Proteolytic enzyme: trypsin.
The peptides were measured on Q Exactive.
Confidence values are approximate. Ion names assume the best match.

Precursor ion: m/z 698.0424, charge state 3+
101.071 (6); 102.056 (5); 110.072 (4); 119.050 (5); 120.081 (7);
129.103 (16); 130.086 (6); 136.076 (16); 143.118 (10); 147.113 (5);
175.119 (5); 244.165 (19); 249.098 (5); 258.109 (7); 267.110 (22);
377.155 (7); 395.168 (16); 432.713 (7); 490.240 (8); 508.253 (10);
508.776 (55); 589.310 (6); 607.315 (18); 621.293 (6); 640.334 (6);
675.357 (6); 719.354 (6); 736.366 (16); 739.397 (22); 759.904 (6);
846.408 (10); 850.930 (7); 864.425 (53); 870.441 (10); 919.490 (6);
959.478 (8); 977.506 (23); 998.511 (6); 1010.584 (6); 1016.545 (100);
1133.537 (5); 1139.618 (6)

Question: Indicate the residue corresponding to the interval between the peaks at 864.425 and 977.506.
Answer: Taking the difference yields 113.081, in agreement with leucine or isoleucine (L/I), residue mass 113.084.

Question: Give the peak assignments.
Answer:
mz,ion
147.113,y1 +K
621.293,y5
919.490,y8 +GLK
1016.545,y9 +P
508.776,y9^2
267.110,b2 +EH
395.168,b3 +Q
508.253,b4 +I
607.315,b5 +V
736.366,b6 +E
864.425,b7 +Q
432.713,b7^2
977.506,b8 +L
129.103,y1-H2O
130.086,y1-NH3
249.098,b2-H2O
377.155,b3-H2O
490.240,b4-H2O
589.310,b5-H2O
846.408,b7-H2O
102.056,a1
258.109,int EQ
640.334,int PGLKDE
101.071,Imm-Q
110.072,Imm-H

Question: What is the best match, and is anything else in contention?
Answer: EHQIVEQLVPGLKDEVMK [firm, 99%]

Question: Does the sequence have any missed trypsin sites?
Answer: 1: after K13.